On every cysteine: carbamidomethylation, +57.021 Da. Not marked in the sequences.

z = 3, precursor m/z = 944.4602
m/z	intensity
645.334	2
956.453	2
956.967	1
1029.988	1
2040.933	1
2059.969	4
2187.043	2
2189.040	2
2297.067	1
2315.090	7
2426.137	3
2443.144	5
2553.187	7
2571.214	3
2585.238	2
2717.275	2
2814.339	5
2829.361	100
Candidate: LFQQQQFTFIAALEHCRENAHDK (highly likely, 90%)
PTMs: only the fixed ones
Elemental formula: C125H187N37O37S
Precursor mass error: -0.8 ppm
Explained intensity: 22%
Cleavages seen: 6 of 22
Organism: Mus musculus
Precursor neutral mass: 2830.359 Da
Peaks accounted for:
645.334	2	b5+
956.453	2	y16++
956.967	1	?
1029.988	1	y17++
2040.933	1	?
2059.969	4	?
2187.043	2	y18+
2189.040	2	?
2297.067	1	y19-H2O+
2315.090	7	y19+
2426.137	3	y20-NH3+
2443.144	5	y20+
2553.187	7	b21-NH3+
2571.214	3	y21+
2585.238	2	?
2717.275	2	?
2814.339	5	?
2829.361	100	?

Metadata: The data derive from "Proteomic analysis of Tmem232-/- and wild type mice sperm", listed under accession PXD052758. Material from Mus musculus was analysed. Enzyme used for proteolysis: trypsin. Acquisition was done on timsTOF Pro. Peaks come from MaxQuant's processed lists, in which most multiply charged fragments are given as 1+.